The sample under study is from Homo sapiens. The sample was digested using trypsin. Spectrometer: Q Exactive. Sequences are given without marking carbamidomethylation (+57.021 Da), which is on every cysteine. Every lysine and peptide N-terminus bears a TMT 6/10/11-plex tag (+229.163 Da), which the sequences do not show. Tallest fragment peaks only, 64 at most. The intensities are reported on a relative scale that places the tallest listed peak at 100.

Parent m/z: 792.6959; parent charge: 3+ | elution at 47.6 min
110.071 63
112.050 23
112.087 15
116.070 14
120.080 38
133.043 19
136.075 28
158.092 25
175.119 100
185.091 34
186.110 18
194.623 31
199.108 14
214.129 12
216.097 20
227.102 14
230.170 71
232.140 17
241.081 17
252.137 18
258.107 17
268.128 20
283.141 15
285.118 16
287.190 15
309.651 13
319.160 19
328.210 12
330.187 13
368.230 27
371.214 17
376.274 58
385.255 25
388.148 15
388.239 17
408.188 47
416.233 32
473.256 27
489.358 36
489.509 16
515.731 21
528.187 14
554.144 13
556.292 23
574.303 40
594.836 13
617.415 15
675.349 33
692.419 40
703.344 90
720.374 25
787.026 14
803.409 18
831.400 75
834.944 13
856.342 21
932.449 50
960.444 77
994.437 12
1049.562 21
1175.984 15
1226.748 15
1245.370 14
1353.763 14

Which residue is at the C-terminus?
Arginine, symbol R.

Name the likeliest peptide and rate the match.
1. GEGTEQEPSTTPEADDDGRR (confidence 0.99)

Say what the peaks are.
mz,ion
112.087,R-17 immonium
158.092,y1-17
175.119,y1
186.110,y3-17^2
194.623,y3^2
230.170,whole tag
252.137,y4^2
287.190,b1
309.651,y5^2
371.214,y3-17
388.239,y3
416.233,b2
473.256,b3
515.731,y9^2
556.292,b4-18
574.303,b4
675.349,a5
703.344,b5
787.026,precursor-17^3
803.409,a6
831.400,b6
932.449,a7
960.444,b7

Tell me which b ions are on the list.
b1, b2, b3, b4, b5, b6 and b7.

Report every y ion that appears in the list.
y1, y3, y4, y5 and y9.